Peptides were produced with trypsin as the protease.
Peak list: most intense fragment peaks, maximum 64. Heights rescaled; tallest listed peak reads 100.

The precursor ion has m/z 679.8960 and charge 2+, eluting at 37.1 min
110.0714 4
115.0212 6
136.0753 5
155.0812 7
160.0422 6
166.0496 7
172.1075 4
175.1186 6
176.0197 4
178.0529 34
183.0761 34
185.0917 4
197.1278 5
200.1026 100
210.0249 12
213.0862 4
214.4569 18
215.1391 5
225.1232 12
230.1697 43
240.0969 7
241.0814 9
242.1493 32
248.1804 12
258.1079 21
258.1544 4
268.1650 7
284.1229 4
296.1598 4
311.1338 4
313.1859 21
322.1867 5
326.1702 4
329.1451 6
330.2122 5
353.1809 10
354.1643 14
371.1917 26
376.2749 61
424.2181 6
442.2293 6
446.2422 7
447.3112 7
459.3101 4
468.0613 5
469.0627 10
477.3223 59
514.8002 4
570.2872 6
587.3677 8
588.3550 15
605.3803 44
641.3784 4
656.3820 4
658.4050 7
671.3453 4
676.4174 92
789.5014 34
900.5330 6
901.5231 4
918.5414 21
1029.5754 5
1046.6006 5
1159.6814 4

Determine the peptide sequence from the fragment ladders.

Precursor (2+) at m/z 679.8960: neutral mass 1357.777 Da.

Reading the y ions from the C-terminus, with water plus a proton (19.018) as the start:
y1 376.2749: +357.2571 = K(+229.16)
y2 477.3223: +101.0474 = T
y3 605.3803: +128.0580 = Q
y4 676.4174: +71.0371 = A
y5 789.5014: +113.0840 = L/I
y6 918.5414: +129.0400 = E
y7 1046.6006: +128.0592 = Q
y8 1159.6814: +113.0808 = L/I
Step from the last y ion to MH+: 199.10 = possibly A + Q (order not shown)

b ions: N-terminus first, starting mass one proton (1.007):
b2 200.1026: +199.0953 = possibly A + Q (order not shown)
b3 313.1859: +113.0833 = L/I
b5 570.2872: +257.1013 = possibly A + W, or C(+57.02) + P, or E + Q (order not shown)

Reading, N- to C-terminus: [199.0953 Da]LQELAQTK[TMT6plex] (unresolved stretches are given as masses). Read L as L or I.

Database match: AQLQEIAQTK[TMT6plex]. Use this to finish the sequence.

AQ weighs 199.096, for the gap of 199.0953.
Calculated mass 1357.777 Da; observed 1357.777 Da.

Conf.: 99%
Fragment assignments: a2 (172.11) | b2-NH3 (183.08) | b2 (200.10) | cleaved tag (230.17) | internal-QE-H2O (240.10) | internal-QL (242.15) | internal-QE (258.11) | b3-NH3 (296.16) | b3 (313.19) | internal-LQE-H2O (353.18) | internal-LQE (371.19) | y1 (376.27) | b4-NH3 (424.22) | internal-QEIA (442.23) | y2-H2O (459.31) | y2 (477.32) | y7-H2O++ (514.80) | b5 (570.29) | y3-H2O (587.37) | y3-NH3 (588.36) | y3 (605.38) | y4-H2O (658.41) | y4 (676.42) | y5 (789.50) | y6-H2O (900.53) | y6-NH3 (901.52) | y6 (918.54) | y7-NH3 (1029.58) | y7 (1046.60) | y8 (1159.68)